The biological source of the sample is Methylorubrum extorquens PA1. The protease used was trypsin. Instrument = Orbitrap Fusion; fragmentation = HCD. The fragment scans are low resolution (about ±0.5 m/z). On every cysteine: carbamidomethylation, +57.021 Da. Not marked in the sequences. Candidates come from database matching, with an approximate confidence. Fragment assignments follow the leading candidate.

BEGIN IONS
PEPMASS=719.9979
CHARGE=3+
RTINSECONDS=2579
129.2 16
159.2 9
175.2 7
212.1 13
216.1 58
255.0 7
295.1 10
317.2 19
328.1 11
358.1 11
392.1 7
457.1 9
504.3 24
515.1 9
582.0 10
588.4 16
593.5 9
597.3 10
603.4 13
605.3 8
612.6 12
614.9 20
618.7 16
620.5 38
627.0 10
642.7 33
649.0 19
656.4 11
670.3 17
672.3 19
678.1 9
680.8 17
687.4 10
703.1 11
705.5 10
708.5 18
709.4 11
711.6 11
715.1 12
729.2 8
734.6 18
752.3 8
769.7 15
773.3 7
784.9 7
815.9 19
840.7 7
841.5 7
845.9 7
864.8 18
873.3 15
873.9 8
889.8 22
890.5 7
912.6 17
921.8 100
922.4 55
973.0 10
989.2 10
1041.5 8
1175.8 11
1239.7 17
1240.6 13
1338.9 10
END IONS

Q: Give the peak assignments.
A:
mz,ion
912.6,y7
1041.5,y8
1239.7,y10
620.5,y10 2+
734.6,y12 2+
815.9,y13 2+
873.3,y14 2+
921.8,y15 2+
216.1,b2
317.2,b3
129.2,y1-H2O
614.9,y15 3+ or b11-H2O 2+
642.7,y16-H2O 3+ or y16-NH3 3+
1240.6,y10 isotope

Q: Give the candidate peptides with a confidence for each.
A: TNTPNYEVPTEM[+15.9949]RDFAEK
Est. probability: 99%

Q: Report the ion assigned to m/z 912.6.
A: m/z 912.6 is y7: the last 7 residues (MRDFAEK), charge 1+.

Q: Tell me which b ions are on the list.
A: b2 and b3.

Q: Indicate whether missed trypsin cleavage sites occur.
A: 1, on the C-terminal side of R13.